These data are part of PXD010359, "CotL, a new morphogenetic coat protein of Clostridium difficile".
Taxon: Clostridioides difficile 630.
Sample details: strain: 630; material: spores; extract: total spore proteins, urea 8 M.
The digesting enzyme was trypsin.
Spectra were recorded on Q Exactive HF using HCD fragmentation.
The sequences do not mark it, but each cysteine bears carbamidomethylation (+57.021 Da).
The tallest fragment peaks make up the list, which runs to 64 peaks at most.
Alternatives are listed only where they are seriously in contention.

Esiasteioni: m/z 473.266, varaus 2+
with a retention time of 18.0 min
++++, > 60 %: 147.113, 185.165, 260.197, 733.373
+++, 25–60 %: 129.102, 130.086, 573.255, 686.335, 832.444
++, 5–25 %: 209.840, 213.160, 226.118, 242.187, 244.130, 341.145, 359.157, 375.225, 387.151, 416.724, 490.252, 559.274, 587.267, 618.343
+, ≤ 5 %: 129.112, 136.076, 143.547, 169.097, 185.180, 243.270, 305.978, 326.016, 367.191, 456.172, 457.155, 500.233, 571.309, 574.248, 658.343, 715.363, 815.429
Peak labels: 147.113 is y1 +K; 260.197 is y2 +I; 375.225 is y3 +D; 490.252 is y4 +D; 618.343 is y5 +K; 733.373 is y6 +D; 367.191 is y6++; 832.444 is y7 +V; 416.724 is y7++; 213.160 is b2 +IV; 571.309 is b5 +DKD; 686.335 is b6 +D; 129.102 is y1-H2O; 130.086 is y1-NH3; 242.187 is y2-H2O; 715.363 is y6-H2O; 185.165 is a2; 658.343 is a6; 244.130 is internal-DK; 359.157 is internal-DKD
Leading candidate: IVDKDDIK
How sure: confident
Alternatives: -
PTMs: none
Molecular formula: C41H72N10O15
Monoisotopic mass: 944.5179 Da
Matched intensity: 83%
Bonds covered: 7 of 7
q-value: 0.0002
Taxon: Clostridioides difficile